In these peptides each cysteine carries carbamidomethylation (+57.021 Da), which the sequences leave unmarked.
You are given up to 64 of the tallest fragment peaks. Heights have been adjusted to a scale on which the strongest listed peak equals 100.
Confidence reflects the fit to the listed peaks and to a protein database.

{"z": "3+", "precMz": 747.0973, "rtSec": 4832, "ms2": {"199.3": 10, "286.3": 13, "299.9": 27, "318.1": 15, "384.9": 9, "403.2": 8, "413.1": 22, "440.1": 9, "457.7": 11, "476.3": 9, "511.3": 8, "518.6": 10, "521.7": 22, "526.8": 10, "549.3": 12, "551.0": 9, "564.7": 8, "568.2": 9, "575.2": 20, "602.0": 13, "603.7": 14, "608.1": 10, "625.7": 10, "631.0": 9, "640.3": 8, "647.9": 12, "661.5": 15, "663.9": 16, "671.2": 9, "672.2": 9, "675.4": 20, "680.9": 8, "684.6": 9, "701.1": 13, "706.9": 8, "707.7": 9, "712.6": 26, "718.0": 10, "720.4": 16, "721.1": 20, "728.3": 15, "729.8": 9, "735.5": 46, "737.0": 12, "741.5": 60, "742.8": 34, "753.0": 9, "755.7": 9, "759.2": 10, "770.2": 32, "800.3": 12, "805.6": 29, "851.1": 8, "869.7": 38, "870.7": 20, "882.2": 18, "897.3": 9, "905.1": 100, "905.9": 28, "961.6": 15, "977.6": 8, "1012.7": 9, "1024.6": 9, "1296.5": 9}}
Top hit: DTTLAQAVIVADKRLDLLQR (99%)
Calculated monoisotopic mass: 2238.2696 Da; Precursor error: +0.2 ppm; Matched intensity: 32%; Cleavages seen: 7 of 19; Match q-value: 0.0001; Protein: Phosphate-specific transport system accessory protein PhoU (phoU, A0A1S1P8I1)
Ions assigned:
| m/z | ion |
|---|---|
| 905.1 | y16^2 |
| 869.7 | y15^2 |
| 770.2 | y13^2 |
| 805.6 | y14^2 |
| 413.1 | b4-H2O |
| 675.4 | y18^3 |
| 663.9 | y11^2 or b13^2 |
| 720.4 | y12^2 |
| 961.6 | y17^2 |
| 318.1 | b3 |
| 800.3 | b8 |
| 403.2 | a4 |
| 640.3 | b18-H2O^3 |
| 511.3 | y4-H2O |

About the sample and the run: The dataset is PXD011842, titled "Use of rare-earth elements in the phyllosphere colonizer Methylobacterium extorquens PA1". The specimen is from Methylorubrum extorquens PA1. Conditions of this sample: strain: PA1; material: bacterial cells; setting: in planta (Arabidopsis thaliana phyllosphere). Enzyme used for proteolysis: trypsin. The measurements used Orbitrap Fusion as the mass spectrometer and HCD for fragmentation. Fragment tolerance: 0.5 m/z.